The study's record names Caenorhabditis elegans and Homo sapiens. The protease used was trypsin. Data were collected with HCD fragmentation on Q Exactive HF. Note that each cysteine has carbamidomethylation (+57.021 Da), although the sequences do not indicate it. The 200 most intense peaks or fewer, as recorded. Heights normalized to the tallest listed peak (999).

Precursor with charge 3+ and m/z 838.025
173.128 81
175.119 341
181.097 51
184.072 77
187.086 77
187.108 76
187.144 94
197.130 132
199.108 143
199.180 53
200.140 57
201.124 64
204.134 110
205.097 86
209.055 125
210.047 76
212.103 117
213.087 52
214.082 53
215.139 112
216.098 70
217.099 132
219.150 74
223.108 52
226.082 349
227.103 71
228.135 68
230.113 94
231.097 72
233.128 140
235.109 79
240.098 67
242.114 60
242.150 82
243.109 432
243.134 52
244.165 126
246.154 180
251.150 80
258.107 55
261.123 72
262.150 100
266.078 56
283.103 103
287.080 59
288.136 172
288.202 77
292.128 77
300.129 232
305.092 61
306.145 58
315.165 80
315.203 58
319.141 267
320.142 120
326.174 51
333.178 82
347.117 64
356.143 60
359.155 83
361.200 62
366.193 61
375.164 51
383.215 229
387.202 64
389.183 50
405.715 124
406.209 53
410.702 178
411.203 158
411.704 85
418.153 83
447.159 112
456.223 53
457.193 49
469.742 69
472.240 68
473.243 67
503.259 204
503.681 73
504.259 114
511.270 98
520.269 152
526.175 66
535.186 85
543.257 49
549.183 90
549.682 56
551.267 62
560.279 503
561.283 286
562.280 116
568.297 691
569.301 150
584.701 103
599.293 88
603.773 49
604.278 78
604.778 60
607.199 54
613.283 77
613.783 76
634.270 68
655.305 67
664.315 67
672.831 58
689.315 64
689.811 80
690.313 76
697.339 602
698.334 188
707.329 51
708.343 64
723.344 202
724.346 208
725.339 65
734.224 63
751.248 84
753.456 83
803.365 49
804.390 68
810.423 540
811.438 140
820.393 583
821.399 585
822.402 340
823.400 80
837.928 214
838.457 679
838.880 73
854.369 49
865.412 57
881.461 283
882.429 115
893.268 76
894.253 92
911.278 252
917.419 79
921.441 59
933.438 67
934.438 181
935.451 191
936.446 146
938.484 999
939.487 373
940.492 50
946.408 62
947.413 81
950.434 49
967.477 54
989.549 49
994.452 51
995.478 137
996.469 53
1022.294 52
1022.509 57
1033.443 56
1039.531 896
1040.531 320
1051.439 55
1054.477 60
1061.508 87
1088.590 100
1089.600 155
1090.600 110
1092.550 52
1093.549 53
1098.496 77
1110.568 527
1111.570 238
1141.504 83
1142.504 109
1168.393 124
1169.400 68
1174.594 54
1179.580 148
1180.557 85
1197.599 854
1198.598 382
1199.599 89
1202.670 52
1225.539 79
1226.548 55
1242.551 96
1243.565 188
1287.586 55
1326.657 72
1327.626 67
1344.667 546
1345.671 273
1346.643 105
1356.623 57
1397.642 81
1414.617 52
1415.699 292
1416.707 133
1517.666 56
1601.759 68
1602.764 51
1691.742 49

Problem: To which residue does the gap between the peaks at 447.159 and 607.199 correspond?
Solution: The distance between the peaks is 160.040, which fits the residue mass of cysteine (C) with carbamidomethylation, 160.031.

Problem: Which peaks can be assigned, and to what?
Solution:
| m/z | ion |
|---|---|
| 175.12 | y1+ |
| 246.15 | y2+ |
| 383.22 | y3+ |
| 511.27 | y4+ |
| 568.30 | y5+ |
| 697.34 | y6+ |
| 810.42 | y7+ |
| 405.72 | y7++ |
| 881.46 | y8+ |
| 938.48 | y9+ |
| 469.74 | y9++ |
| 1039.53 | y10+ |
| 520.27 | y10++ |
| 1110.57 | y11+ |
| 1197.60 | y12+ |
| 1344.67 | y13+ |
| 672.83 | y13++ |
| 1415.70 | y14+ |
| 1033.44 | y19++ |
| 243.11 | b2+ |
| 300.13 | b3+ |
| 447.16 | b4+ |
| 607.20 | b5+ |
| 751.25 | b7+ |
| 911.28 | b8+ |
| 1168.39 | b10+ |
| 366.19 | y3-NH3+ |
| 551.27 | y5-NH3+ |
| 921.44 | y9-NH3+ |
| 1022.51 | y10-NH3+ |
| 1092.55 | y11-H2O+ |
| 1093.55 | y11-NH3+ |
| 1179.58 | y12-H2O+ |
| 1180.56 | y12-NH3+ |
| 1326.66 | y13-H2O+ |
| 1327.63 | y13-NH3+ |
| 664.32 | y13-NH3++ |
| 226.08 | b2-NH3+ |
| 283.10 | b3-NH3+ |
| 734.22 | b7-NH3+ |
| 893.27 | b8-H2O+ |
| 894.25 | b8-NH3+ |
| 212.10 | internal-ATG-H2O |
| 215.14 | internal-LE-CO |
| 217.10 | internal-FS-H2O |
| 230.11 | internal-ATG |
| 235.11 | internal-FS |
| 242.15 | internal-GAL |
| 243.13 | internal-LE |
| 287.08 | internal-CGS-H2O |
| 288.14 | internal-AFS-H2O |
| 305.09 | internal-CGS |
| 306.15 | internal-AFS |
| 347.12 | internal-CW |
| 418.15 | internal-CWA |
| 569.30 | y5+ 13C |
| 939.49 | y9+ 13C |
| 940.49 | y9+ 13C2 |
| 1040.53 | y10+ 13C |
| 1111.57 | y11+ 13C |
| 1169.40 | b10+ 13C |
| 1198.60 | y12+ 13C |
| 1199.60 | y12+ 13C2 |
| 1345.67 | y13+ 13C |
| 1416.71 | y14+ 13C |

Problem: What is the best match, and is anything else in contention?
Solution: NQGM[+15.9949]CGSCWAFSATGALEGQHAR (confidence 99%)
Another precursor seems to contribute: TPEETWHLTETSYNPYGPSSGR [z=3] - b2+ 199.11, b4+ 457.19, y5+ 503.26, y6+ 560.28, y7+ 723.34, y8+ 820.39, y9+ 934.44, y13+ 1414.62